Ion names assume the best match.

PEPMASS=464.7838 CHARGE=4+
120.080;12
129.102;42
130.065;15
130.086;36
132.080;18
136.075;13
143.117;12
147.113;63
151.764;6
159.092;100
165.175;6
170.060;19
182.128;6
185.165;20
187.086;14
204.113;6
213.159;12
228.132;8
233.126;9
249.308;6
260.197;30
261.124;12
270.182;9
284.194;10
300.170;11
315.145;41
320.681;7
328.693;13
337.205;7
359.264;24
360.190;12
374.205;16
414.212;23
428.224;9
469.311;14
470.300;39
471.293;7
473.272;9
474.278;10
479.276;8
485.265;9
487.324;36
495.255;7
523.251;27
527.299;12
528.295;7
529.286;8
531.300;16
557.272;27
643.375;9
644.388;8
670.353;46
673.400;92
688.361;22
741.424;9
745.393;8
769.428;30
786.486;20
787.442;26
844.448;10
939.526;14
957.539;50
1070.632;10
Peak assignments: [(159.092, "immonium W"), (673.400, "y5"), (147.113, "y1"), (957.539, "b9"), (670.353, "b6-H2O"), (129.102, "y1-H2O"), (315.145, "WQ internal"), (470.300, "y4-NH3"), (487.324, "y4"), (130.086, "y1-NH3"), (260.197, "y2"), (769.428, "b7-H2O"), (557.272, "b5-H2O"), (787.442, "b7"), (359.264, "y3"), (414.212, "WQV internal"), (688.361, "b6"), (185.165, "LV-CO internal"), (786.486, "y6"), (374.205, "PYL internal"), (939.526, "b9-H2O"), (469.311, "y4-H2O"), (328.693, "y5-NH3++"), (136.075, "immonium Y"), (527.299, "b10-NH3++"), (261.124, "PY internal"), (213.159, "LV internal"), (300.170, "LW internal"), (284.194, "LGL internal"), (1070.632, "b10"), (270.182, "VLG internal"), (473.272, "PYLV internal"), (479.276, "b9++"), (228.132, "QV internal"), (337.205, "y5++")]
Putative peptide: EGKPYLVLGLLWQVIK
Chance of being right: 99%
Chemical formula: C91H146N20O21
Calculated mass: 1855.0971 Da
Precursor error: +4.8 ppm
Explained intensity: 76%
Cleavages seen: 9 of 15
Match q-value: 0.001
Measured neutral mass: 1855.106 Da
Order not fixed by the main ion series: E1-L6, L8-G9

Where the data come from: This sample is of Homo sapiens origin. The protease here was trypsin. Tandem mass spectra were obtained on LTQ Orbitrap Elite by means of HCD fragmentation.